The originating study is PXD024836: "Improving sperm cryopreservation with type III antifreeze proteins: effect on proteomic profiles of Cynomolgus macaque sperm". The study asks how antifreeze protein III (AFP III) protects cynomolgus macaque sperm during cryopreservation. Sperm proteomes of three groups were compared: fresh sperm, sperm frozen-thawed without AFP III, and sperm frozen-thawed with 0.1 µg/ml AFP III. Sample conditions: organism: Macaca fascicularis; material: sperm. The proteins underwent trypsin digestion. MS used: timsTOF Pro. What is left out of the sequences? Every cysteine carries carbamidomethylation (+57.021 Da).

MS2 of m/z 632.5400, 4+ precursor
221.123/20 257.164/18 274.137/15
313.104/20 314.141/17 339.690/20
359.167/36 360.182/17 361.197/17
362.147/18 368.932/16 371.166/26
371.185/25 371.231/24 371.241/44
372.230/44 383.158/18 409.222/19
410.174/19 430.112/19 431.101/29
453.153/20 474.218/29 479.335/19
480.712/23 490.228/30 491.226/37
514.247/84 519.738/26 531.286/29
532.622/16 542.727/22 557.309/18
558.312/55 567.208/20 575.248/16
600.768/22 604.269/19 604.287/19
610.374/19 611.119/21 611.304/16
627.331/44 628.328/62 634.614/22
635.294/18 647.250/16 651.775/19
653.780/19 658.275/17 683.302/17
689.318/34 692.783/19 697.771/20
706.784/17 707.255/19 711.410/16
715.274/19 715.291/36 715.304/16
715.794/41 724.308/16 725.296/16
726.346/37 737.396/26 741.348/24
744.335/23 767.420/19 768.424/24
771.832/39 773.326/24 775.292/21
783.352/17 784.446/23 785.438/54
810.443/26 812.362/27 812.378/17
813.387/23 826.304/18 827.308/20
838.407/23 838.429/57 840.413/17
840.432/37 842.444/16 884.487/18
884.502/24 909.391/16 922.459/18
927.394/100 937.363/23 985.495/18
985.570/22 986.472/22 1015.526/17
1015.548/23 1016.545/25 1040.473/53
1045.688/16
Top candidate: IPSITDPNFINN(+0.98)CLDAHNEWR (prob. 90%) or IPSITDPNFIN(+0.98)NCLDAHNEWR (prob. 10%)
The fragments leave the site open.
Modified residues: deamidation on N12; Molecular formula: C110H163N31O36S; Theoretical neutral mass: 2526.1598 Da; Mass error: -11.4 ppm; Share of listed intensity explained: 19%; Cleavages seen: 12 of 20; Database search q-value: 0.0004; Residues whose order the peaks leave open: I1-D6, P7-N8, N18-E19, W20-R21
Ion assignments for the first candidate: {"y(7)": 927.394, "b(8)": 838.429, "y(8)": 1040.473, "b(6)": 627.331, "y(12) 2+": 771.832, "y(5)": 741.348, "y(9) 2+": 600.768, "y(4)": 604.287, "b(9)": 985.495, "y(2)": 361.197, "y(10) 2+": 658.275, "y(11)-NH3 2+": 706.784, "y(6)": 812.378, "y(5)-NH3": 724.308, "y(11) 2+": 715.304, "y(7)-H2O": 909.391}